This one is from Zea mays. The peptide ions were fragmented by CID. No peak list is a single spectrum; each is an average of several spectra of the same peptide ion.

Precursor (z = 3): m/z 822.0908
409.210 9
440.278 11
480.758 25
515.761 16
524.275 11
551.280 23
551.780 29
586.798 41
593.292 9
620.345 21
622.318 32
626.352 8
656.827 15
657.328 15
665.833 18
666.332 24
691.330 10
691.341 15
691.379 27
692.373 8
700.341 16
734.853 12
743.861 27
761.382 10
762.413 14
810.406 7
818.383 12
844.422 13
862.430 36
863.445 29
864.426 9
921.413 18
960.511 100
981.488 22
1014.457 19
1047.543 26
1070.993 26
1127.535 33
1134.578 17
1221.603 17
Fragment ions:
960.511  y10
586.798  b13 2+
862.430  b9
622.318  b14 2+
863.445  b9 isotope
551.780  b12 2+ isotope
691.379  y7
743.861  b17-H2O 2+
1047.543  y11
480.758  y10 2+
666.332  b15 2+ isotope
551.280  b12 2+
620.345  y6
665.833  b15 2+
1221.603  y13
1134.578  y12
700.341  b16-H2O 2+
515.761  b11 2+
657.328  b15-H2O 2+ isotope
656.827  b15-H2O 2+
762.413  y8
844.422  b9-H2O
524.275  y11 2+
761.382  b8
409.210  b4
593.292  b6
692.373  y7 isotope
Shortlist:
- LAHSPSPATPAAAASSSPTAAGGIAFR - near certain, 99%
Monoisotopic mass: 2463.2506 Da | Explained intensity: 76% | Bond coverage: 14 of 26